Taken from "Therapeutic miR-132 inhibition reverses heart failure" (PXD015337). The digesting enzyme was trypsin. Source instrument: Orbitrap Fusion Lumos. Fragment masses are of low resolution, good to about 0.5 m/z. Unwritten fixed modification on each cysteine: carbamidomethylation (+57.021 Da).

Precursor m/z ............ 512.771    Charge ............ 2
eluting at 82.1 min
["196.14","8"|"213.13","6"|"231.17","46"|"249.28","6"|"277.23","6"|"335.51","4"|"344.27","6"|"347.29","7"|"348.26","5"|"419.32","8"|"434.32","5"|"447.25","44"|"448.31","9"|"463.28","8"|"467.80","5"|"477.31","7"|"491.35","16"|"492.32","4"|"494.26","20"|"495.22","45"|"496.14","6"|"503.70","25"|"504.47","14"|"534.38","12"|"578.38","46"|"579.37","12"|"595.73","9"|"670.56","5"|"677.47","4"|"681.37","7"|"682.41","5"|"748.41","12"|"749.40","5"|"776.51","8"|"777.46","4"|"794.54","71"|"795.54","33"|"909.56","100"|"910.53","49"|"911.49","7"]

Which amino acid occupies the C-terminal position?
That is proline (P).

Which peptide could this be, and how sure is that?
- YIAVSFIDP (confidence 99%)

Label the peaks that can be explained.
| m/z | ion |
|---|---|
| 213.13 | y2-H2O |
| 231.17 | y2 |
| 249.28 | a2 |
| 277.23 | b2 |
| 344.27 | y3 |
| 348.26 | b3 |
| 419.32 | a4 |
| 447.25 | b4 |
| 448.31 | b4 M+1 |
| 491.35 | y4 |
| 492.32 | y4 M+1 |
| 503.70 | p-H2O++ |
| 534.38 | b5 |
| 578.38 | y5 |
| 579.37 | y5 M+1 |
| 677.47 | y6 |
| 681.37 | b6 |
| 748.41 | y7 |
| 749.40 | y7 M+1 |
| 776.51 | b7-H2O |
| 777.46 | b7-H2O M+1 |
| 794.54 | b7 |
| 795.54 | b7 M+1 |
| 909.56 | b8 |
| 910.53 | b8 M+1 |

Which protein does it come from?
Procollagen-lysine,2-oxoglutarate 5-dioxygenase 2 (Plod2, Q811A3), residues 729 to 737.

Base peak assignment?
Identity of m/z 909.56: b8 - the first 8 residues (YIAVSFID), charge 1+.

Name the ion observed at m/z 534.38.
m/z 534.38: b5, the first 5 residues (YIAVS), charge 1+.